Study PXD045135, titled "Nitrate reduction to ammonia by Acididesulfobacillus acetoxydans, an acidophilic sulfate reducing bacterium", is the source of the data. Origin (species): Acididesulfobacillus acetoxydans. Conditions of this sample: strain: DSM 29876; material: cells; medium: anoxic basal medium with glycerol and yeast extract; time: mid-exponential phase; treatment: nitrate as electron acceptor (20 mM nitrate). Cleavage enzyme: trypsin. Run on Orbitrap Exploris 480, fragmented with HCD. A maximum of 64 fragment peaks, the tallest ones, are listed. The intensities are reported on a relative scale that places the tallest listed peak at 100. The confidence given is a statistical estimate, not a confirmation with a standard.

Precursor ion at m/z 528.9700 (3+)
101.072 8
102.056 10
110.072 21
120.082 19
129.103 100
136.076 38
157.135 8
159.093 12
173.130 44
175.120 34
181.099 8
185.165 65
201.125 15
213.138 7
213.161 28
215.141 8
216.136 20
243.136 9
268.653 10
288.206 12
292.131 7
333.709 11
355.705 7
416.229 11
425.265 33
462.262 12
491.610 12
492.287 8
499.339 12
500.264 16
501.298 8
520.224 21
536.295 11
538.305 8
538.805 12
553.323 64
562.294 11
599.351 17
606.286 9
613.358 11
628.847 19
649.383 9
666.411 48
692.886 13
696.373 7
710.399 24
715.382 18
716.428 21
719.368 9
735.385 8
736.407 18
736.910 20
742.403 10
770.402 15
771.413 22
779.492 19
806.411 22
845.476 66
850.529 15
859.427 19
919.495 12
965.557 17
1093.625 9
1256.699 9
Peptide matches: {"LSKYQDALLQHIR": "99%"}
Chemical formula: C71H117N21O20
Theoretical neutral mass: 1583.8784 Da
Error: +6.2 ppm
Explained intensity: 49%
Cleavages seen: 12 of 12
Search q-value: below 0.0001
Protein: Methionine--tRNA ligase (metG, A0A8S0WVU4)
Residues whose order the peaks leave open: none
Interpreted peaks: 101.072 is imm. Q; 110.072 is imm. H; 136.076 is imm. Y; 173.130 is a(2); 175.120 is y(1); 201.125 is b(2); 213.138 is y(3)^2; 216.136 is internal-SK; 268.653 is y(4)-NH3^2; 288.206 is y(2); 292.131 is internal-YQ; 333.709 is y(5)^2; 425.265 is y(3); 462.262 is y(11)^3; 492.287 is b(4); 536.295 is y(4)-NH3; 538.305 is y(9)-H2O^2; 538.805 is y(9)-NH3^2; 553.323 is y(4); 628.847 is y(10)^2; 649.383 is y(5)-NH3; 666.411 is y(5); 692.886 is y(11)^2; 736.407 is y(12)^2; 736.910 is y(12)^2+i; 779.492 is y(6); 806.411 is b(7); 850.529 is y(7); 919.495 is b(8); 965.557 is y(8); 1093.625 is y(9); 1256.699 is y(10)